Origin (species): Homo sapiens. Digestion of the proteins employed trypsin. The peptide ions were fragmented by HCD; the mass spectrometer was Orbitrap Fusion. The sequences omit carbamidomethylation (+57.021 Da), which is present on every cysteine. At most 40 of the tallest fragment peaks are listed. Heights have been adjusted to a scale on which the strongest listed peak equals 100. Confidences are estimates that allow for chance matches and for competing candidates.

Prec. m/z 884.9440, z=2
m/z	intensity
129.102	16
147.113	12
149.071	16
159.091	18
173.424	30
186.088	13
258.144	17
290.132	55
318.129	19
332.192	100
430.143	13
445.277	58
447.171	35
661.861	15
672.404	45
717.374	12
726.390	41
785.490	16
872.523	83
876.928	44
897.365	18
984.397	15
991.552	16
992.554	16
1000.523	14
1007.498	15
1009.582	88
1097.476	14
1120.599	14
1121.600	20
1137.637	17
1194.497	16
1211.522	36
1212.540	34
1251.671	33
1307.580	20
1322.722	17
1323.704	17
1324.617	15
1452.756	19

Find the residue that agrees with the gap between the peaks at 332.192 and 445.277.
A residue mass of 113.084, that of leucine or isoleucine (L/I), matches the observed gap of 113.085.

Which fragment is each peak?
- y1+, 147.11
- y3+, 332.19
- y4+, 445.28
- y6+, 672.40
- y7+, 785.49
- y8+, 872.52
- y9+, 1009.58
- y10+, 1137.64
- y11+, 1251.67
- y12+, 1322.72
- y12++, 661.86
- y13++, 726.39
- b2+, 318.13
- b3+, 447.17
- b7+, 897.37
- b8+, 984.40
- b9+, 1097.48
- b10+, 1211.52
- b11+, 1324.62
- y1-H2O+, 129.10
- y2-NH3+, 258.14
- y9-H2O+, 991.55
- y9-NH3+, 992.55
- y10-NH3+, 1120.60
- y13-H2O++, 717.37
- b10-NH3+, 1194.50
- b11-NH3+, 1307.58
- a2+, 290.13
- internal-AN, 186.09
- immonium W, 159.09
- y10-NH3+ isotope, 1121.60

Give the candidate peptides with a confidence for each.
{"WMEANQHSLNILGQK": "99%"}

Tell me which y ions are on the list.
y1, y3, y4, y6, y7, y8, y9, y10, y11, y12 and y13.

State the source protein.
RNA-binding protein 10 (RBM10, P98175), residues 187 to 201.

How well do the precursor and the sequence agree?
The m/z should be 884.9436 in theory, so the error is +0.5 ppm.

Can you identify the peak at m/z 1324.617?
Ion: b11+. m/z: 1324.617. Corresponds to the first 11 residues (WMEANQHSLNI), charge 1+.